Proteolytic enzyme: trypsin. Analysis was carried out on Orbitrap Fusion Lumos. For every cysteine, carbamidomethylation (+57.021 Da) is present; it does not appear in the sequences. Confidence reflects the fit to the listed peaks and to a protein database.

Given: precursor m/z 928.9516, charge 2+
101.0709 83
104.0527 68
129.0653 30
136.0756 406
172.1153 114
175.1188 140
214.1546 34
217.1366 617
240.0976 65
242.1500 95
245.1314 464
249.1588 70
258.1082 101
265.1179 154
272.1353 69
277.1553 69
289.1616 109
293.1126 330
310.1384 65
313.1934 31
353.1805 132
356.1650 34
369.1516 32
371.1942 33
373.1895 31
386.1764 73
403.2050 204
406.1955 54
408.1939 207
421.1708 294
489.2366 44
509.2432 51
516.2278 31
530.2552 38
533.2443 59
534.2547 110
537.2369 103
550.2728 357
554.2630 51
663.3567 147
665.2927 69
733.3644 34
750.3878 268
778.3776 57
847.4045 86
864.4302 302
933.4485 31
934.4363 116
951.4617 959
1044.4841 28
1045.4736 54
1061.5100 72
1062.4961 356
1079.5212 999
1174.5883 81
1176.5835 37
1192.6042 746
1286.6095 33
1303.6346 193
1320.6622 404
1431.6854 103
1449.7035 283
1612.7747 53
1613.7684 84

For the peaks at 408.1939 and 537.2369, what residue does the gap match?
The match is glutamate (E): gap 129.0430, residue mass 129.0426.

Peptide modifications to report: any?
None to report.

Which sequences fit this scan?
MLYEQLQSNSLFNNR
ID confidence: 0.99

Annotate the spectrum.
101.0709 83 immonium Q
104.0527 68 immonium M
129.0653 30 ?
136.0756 406 immonium Y
172.1153 114 ?
175.1188 140 y1
214.1546 34 QL-CO internal
217.1366 617 a2
240.0976 65 EQ-H2O internal
242.1500 95 QL internal
245.1314 464 b2
249.1588 70 LY-CO internal
258.1082 101 EQ internal
265.1179 154 YE-CO internal
272.1353 69 y2-NH3
277.1553 69 LY internal
289.1616 109 y2
293.1126 330 YE internal
310.1384 65 ?
313.1934 31 ?
353.1805 132 EQL-H2O internal
356.1650 34 ?
369.1516 32 ?
371.1942 33 EQL internal
373.1895 31 ?
386.1764 73 y3-NH3
403.2050 204 y3
406.1955 54 LYE internal
408.1939 207 b3
421.1708 294 YEQ internal
489.2366 44 ?
509.2432 51 a4
516.2278 31 ?
530.2552 38 ?
533.2443 59 y4-NH3
534.2547 110 LYEQ internal
537.2369 103 b4
550.2728 357 y4
554.2630 51 ?
663.3567 147 y5
665.2927 69 b5
733.3644 34 y6-NH3
750.3878 268 y6
778.3776 57 b6
847.4045 86 y7-NH3
864.4302 302 y7
933.4485 31 y8-H2O
934.4363 116 y8-NH3
951.4617 959 y8
1044.4841 28 ?
1045.4736 54 ?
1061.5100 72 y9-H2O
1062.4961 356 y9-NH3
1079.5212 999 y9
1174.5883 81 y10-H2O
1176.5835 37 ?
1192.6042 746 y10
1286.6095 33 ?
1303.6346 193 y11-NH3
1320.6622 404 y11
1431.6854 103 y12-H2O
1449.7035 283 y12
1612.7747 53 y13
1613.7684 84 y13 13C